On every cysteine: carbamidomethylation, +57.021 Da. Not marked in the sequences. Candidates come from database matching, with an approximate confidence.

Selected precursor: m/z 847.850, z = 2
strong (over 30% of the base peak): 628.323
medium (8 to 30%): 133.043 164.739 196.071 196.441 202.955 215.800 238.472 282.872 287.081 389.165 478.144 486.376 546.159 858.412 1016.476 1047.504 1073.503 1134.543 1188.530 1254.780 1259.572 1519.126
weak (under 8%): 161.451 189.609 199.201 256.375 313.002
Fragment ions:
628.32,y5
1073.50,y10
1188.53,y11
287.08,b3-H2O
1259.57,y12
858.41,y7
1016.48,y9
133.04,imm(C(cam))
389.17,int(SATE)
478.14,int(CMAD)
First choice: GSCMADGSATEPPVCR, probable, 90%
PTMs: only the fixed ones
Monoisotopic mass: 1693.6858 Da
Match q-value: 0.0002
Species: Sparus aurata

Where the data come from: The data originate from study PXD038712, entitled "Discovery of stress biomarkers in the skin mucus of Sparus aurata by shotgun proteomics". Sample origin: Sparus aurata. Recorded for this sample: material: skin mucus; treatment: hypoxia. Digestion of the proteins employed trypsin. The data come from Q Exactive.